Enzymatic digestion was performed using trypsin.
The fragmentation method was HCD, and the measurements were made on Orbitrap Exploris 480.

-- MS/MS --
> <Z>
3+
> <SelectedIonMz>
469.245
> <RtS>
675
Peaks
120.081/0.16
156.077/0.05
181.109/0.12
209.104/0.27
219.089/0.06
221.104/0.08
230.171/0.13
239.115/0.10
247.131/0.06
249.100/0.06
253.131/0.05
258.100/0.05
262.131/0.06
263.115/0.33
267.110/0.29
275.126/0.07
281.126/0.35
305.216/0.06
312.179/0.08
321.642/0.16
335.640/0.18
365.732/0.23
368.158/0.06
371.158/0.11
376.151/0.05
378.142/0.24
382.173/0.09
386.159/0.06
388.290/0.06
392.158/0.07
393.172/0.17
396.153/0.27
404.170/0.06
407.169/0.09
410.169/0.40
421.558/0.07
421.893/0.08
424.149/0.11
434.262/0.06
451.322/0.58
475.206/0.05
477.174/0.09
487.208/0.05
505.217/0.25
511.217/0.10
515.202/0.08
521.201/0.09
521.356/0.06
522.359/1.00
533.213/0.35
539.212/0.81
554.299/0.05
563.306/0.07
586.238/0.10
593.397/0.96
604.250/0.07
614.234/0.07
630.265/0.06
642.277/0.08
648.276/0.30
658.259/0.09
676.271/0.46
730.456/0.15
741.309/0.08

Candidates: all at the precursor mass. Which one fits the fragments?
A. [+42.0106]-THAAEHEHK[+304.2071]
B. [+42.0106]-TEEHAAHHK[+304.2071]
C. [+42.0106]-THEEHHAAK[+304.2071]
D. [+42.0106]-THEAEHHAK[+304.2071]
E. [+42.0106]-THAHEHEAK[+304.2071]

Chosen: C ([+42.0106]-THEEHHAAK[+304.2071]). For the b and y ions, the match counts are 3 for A, 3 for B, 12 for C, 5 for D and 4 for E.

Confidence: secure
Interpreted peaks: 522.359 (y2); 593.397 (y3); 539.212 (b4); 451.322 (y1); 676.271 (b5); 410.169 (b3); 281.126 (b2); 533.213 (internal HEEH); 263.115 (b2-H2O); 648.276 (a5); 267.110 (internal HE); 396.153 (internal HEE); 209.104 (internal HA); 378.142 (internal HEE-H2O); 365.732 (y4 2+); 730.456 (y4); 181.109 (internal HA-CO); 511.217 (a4); 239.115 (internal HE-CO); 407.169 (b6 2+); 382.173 (a3); 521.201 (b4-H2O); 658.259 (b5-H2O); 421.893 (y8 3+ isotope); 275.126 (internal HH); 392.158 (b3-H2O); 421.558 (y8 3+); 563.306 (y7 2+); 434.262 (y5 2+); 404.170 (internal EHH); 249.100 (internal HE-H2O); 247.131 (internal HH-CO); 386.159 (internal EHH-H2O); 305.216 (whole tag); 253.131 (a2); 475.206 (internal EHHA); 554.299 (y7-H2O 2+)